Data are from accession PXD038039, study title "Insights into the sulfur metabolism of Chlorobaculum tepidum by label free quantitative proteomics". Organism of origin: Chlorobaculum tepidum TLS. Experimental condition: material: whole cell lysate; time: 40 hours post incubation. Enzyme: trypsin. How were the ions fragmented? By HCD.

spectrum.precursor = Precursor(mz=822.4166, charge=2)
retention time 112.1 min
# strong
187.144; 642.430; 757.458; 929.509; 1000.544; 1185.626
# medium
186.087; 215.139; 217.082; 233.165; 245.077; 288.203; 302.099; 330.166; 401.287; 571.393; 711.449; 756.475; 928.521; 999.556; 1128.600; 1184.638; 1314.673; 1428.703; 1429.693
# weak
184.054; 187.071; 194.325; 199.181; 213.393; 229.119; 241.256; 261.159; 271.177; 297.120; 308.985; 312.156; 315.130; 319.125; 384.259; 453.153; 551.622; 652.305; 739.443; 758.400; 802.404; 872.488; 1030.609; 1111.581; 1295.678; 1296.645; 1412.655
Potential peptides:
1. TLDEGQAGDN(+0.98)AGLLLR (firm)
PTMs: deamidation on N10; Mass error: +1.5 ppm; Cleavages seen: 12 of 15; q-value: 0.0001; From protein: Elongation factor Tu (tuf, Q8KAH0); Protein positions: 264-279; Protein's organism: Chlorobaculum tepidum
Marked peaks: y(6) at 642.43, a(2) at 187.14, y(10) at 1000.54, y(9) at 929.51, y(12) at 1185.63, y(7) at 757.46, internal DE at 245.08, b(3) at 330.17, y(14) at 1429.69, y(5) at 571.39, y(2) at 288.20, b(2) at 215.14, internal DE-CO at 217.08, y(3) at 401.29, y(13) at 1314.67, internal GQ at 186.09, internal DEG at 302.10, y(11) at 1128.60, y(8) at 872.49, y(11)-NH3 at 1111.58, y(14)-NH3 at 1412.66, y(13)-H2O at 1296.65, internal EGQ-H2O at 297.12, b(3)-H2O at 312.16, internal EGQ at 315.13, y(3)-NH3 at 384.26, internal LD at 229.12, internal EG at 187.07, y(2)-NH3 at 271.18